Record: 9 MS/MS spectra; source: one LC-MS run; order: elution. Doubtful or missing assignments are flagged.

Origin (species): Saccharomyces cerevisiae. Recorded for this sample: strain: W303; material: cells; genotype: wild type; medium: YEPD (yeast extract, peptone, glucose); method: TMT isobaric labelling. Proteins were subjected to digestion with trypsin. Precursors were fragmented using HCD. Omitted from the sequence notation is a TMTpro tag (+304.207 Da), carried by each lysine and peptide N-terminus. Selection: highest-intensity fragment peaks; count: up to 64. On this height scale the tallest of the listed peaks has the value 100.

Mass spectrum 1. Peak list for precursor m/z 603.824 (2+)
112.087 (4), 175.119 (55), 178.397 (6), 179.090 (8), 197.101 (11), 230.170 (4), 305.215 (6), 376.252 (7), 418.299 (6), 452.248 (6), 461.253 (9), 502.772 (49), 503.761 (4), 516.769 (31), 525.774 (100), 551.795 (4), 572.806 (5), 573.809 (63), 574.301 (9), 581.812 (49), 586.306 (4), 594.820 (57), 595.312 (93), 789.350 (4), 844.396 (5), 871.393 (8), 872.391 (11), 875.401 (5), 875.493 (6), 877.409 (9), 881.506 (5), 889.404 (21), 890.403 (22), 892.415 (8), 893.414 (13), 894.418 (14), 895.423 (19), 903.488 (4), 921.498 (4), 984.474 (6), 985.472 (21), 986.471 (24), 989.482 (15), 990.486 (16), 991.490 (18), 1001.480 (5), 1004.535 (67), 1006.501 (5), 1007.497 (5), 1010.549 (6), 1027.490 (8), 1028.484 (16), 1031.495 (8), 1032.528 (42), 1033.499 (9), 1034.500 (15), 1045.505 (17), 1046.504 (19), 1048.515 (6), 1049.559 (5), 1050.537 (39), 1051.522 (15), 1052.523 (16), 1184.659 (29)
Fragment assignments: no assignments
Putative peptide: no reliable match

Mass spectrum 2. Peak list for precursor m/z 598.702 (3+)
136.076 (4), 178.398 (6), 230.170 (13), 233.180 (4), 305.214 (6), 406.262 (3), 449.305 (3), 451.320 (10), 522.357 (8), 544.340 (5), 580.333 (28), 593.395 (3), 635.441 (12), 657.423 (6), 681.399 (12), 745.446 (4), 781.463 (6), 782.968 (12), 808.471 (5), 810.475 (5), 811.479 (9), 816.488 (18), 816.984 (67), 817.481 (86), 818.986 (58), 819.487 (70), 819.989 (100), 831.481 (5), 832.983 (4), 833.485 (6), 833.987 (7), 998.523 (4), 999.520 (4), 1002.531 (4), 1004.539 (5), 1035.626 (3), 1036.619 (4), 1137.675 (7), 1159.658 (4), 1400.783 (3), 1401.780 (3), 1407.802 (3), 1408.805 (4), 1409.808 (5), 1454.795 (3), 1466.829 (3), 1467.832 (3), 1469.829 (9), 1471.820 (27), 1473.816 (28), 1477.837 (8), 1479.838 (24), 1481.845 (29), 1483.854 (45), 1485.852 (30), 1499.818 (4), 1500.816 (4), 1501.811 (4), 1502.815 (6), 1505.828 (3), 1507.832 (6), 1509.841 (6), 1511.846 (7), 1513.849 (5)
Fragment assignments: 305.214 (tag ion), 451.320 (y1), 522.357 (y2), 580.333 (b5++), 635.441 (y3), 1159.658 (b5)
Putative peptide: KVGEDIAK plus a sodium ion in place of a proton (+21.982 Da), site not determined
Reliability: 25%
Next best: something else (confidence 75%)

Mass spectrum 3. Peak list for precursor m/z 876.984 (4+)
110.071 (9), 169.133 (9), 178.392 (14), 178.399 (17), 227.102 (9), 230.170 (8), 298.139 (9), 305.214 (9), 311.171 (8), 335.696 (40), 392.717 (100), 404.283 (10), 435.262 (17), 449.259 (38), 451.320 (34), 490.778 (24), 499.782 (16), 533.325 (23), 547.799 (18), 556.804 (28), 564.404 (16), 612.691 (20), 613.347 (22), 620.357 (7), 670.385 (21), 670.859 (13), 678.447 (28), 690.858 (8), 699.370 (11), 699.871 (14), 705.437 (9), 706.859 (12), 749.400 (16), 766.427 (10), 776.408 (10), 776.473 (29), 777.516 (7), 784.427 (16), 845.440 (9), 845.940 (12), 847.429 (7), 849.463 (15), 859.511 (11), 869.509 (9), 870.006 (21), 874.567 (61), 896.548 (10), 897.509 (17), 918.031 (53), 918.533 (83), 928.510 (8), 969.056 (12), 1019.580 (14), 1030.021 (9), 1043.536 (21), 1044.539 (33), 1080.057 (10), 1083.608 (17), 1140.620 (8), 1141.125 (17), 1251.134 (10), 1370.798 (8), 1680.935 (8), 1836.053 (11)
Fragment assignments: no assignments
Putative peptide: no peptide assigned

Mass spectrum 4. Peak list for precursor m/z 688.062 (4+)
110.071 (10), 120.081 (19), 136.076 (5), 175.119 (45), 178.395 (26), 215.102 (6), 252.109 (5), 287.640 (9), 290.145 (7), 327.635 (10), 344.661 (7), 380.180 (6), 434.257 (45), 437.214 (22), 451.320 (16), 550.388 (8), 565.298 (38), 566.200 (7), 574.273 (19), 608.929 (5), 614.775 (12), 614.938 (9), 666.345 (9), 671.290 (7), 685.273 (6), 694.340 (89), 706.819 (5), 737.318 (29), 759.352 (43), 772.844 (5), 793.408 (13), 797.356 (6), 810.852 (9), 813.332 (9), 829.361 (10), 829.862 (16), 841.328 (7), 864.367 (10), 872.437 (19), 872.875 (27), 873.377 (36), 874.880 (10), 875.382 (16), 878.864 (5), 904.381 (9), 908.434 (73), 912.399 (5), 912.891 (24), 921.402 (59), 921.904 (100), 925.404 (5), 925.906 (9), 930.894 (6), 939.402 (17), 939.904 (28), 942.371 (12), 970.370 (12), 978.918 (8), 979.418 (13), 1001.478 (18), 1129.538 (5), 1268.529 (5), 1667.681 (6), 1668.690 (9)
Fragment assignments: no assignments
Putative peptide: none found

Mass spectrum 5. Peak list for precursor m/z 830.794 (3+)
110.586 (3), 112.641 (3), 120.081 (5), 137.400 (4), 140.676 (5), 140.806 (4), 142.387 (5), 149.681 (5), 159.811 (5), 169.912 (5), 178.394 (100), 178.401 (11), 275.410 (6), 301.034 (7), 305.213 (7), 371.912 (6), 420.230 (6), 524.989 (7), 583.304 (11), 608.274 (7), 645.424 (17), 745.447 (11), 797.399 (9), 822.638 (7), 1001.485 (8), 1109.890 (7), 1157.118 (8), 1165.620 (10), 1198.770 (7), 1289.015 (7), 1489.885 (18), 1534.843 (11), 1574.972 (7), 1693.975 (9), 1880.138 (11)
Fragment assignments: 120.081 (imm F), 305.213 (tag ion), 583.304 (b2), 645.424 (y3), 745.447 (y10++), 797.399 (b4), 1001.485 (b6), 1489.885 (y10), 1693.975 (y12)
Putative peptide: YDVN[Deamidated]GFPTLMVFRPPK
Reliability: 45%
Next best: something else (confidence 55%)

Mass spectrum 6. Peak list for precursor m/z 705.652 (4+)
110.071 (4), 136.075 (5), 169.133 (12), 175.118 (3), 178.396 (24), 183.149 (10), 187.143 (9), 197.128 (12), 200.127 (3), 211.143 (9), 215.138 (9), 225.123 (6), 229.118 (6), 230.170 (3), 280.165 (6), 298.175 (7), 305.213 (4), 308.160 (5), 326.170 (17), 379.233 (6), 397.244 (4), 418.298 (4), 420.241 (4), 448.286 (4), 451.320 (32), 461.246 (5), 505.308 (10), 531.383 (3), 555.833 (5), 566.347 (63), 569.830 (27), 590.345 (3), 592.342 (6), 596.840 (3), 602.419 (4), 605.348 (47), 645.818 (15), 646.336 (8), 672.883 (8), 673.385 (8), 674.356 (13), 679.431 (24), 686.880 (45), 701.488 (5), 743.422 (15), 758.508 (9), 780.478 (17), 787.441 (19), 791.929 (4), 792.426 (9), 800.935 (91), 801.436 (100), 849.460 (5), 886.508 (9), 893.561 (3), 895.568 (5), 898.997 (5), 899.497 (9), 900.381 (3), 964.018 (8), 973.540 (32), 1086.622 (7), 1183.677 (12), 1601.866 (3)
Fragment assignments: 110.071 (imm H), 136.075 (imm Y), 169.133 (PV-CO internal), 187.143 (LT-CO internal), 197.128 (PV internal), 215.138 (LT internal), 229.118 (LD internal), 305.213 (tag ion), 326.170 (LDP internal), 418.298 (b1), 448.286 (b6++), 451.320 (y1), 505.308 (b7++), 531.383 (b2), 566.347 (y2), 569.830 (b8++), 596.840 (b9-NH3++), 602.419 (b3), 605.348 (b9++), 679.431 (y3), 686.880 (b10++), 701.488 (b4), 743.422 (b11++), 758.508 (b5), 780.478 (y4), 791.929 (b12-H2O++), 792.426 (b12-NH3++), 800.935 (b12++), 801.436 (b12++ M+1), 849.460 (b13++), 893.561 (y5), 895.568 (b6), 898.997 (b14++), 899.497 (b14++ M+1)
Putative peptide: ILAVGHNEAYLDPVELTLDK as its M+1 isotope
Reliability: 99%

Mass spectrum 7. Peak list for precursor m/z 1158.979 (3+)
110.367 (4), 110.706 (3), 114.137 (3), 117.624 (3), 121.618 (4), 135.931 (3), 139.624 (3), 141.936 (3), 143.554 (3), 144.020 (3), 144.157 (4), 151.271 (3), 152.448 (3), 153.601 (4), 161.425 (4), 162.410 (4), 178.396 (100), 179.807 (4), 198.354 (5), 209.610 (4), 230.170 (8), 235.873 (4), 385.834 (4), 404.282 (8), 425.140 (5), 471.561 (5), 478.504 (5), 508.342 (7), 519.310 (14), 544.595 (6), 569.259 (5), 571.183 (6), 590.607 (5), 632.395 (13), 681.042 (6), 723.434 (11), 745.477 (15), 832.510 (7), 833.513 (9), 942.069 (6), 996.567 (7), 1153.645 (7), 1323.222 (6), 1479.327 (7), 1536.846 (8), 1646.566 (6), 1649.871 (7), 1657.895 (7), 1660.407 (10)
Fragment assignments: 404.282 (b1), 508.342 (y2), 519.310 (b2), 632.395 (b3), 745.477 (b4), 832.510 (b5)
Putative peptide: VDLISPTPELDLN[Deamidated]RLDLVNTNTVEGK
Reliability: 25%
Next best: VDLISPTPELDLNRLDLVNTN[Deamidated]TVEGK (confidence 15%); VDLISPTPELDLNRLDLVN[Deamidated]TNTVEGK (confidence 15%); VDLISPTPELDLNRLDLVNTNTVEGK as its M+1 isotope (confidence 5%); something else (confidence 40%)
The 1 Da shift has two readings: isotope or deamidation.

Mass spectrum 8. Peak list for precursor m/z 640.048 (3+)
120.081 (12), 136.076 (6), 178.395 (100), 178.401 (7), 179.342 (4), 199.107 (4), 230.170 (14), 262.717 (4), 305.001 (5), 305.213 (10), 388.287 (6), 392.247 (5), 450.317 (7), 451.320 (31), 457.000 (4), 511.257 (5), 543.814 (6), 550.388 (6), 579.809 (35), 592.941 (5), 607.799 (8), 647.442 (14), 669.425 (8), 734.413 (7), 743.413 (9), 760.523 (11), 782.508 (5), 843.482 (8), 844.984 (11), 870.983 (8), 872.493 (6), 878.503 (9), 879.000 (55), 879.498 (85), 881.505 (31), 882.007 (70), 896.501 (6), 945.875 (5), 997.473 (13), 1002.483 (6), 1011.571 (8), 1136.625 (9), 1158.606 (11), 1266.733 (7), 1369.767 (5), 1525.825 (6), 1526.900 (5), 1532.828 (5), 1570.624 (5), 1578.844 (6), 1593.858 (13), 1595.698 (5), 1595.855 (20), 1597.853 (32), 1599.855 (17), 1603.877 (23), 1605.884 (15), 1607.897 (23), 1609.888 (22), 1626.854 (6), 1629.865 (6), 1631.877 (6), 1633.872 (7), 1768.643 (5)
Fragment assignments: 120.081 (imm F), 305.213 (tag ion), 392.247 (b1), 451.320 (y1), 550.388 (y2), 647.442 (y3), 760.523 (y4), 1011.571 (y6), 1158.606 (b8), 1266.733 (y9), 1526.900 (y11)
Putative peptide: SLFAALNDLPVK with a sodium ion in place of a proton (+21.982 Da); the site is not settled
Reliability: 40%
Next best: something else (confidence 60%)

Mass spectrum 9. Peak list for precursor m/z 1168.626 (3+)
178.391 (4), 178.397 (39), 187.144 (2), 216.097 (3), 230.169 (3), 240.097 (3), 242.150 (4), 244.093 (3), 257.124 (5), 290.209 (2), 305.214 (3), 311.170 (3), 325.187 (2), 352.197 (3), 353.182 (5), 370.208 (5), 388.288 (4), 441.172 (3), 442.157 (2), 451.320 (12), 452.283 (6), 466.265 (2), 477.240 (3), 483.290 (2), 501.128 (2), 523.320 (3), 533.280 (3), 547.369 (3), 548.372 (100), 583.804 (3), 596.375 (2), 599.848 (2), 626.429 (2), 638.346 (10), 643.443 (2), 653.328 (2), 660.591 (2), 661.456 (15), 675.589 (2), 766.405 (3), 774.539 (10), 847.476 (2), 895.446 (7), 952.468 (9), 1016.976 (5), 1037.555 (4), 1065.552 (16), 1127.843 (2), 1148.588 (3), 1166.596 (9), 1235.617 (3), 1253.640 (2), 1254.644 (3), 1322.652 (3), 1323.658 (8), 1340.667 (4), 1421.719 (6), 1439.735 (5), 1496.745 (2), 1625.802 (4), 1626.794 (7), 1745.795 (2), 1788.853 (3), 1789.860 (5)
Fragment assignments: 216.097 (NT internal), 242.150 (IQ internal), 244.093 (DQ internal), 257.124 (QQ internal), 305.214 (tag ion), 370.208 (IQQ internal), 451.320 (y1), 452.283 (b1), 483.290 (IQQL internal), 523.320 (b2), 548.372 (y2), 638.346 (b3), 643.443 (y3-H2O), 661.456 (y3), 766.405 (b4), 774.539 (y4), 895.446 (b5), 952.468 (b6), 1037.555 (a7), 1065.552 (b7), 1148.588 (b8-H2O), 1166.596 (b8), 1235.617 (b9-H2O), 1253.640 (b9), 1254.644 (b9 M+1), 1322.652 (b10-H2O), 1323.658 (b10-H2O M+1), 1340.667 (b10), 1421.719 (b11-H2O), 1439.735 (b11), 1496.745 (b12), 1625.802 (b13), 1626.794 (b13 M+1), 1788.853 (b14), 1789.860 (b14 M+1)
Putative peptide: FADQEGLTSSVGEYNENTIQQLLLPK as its M+1 isotope
Reliability: 90%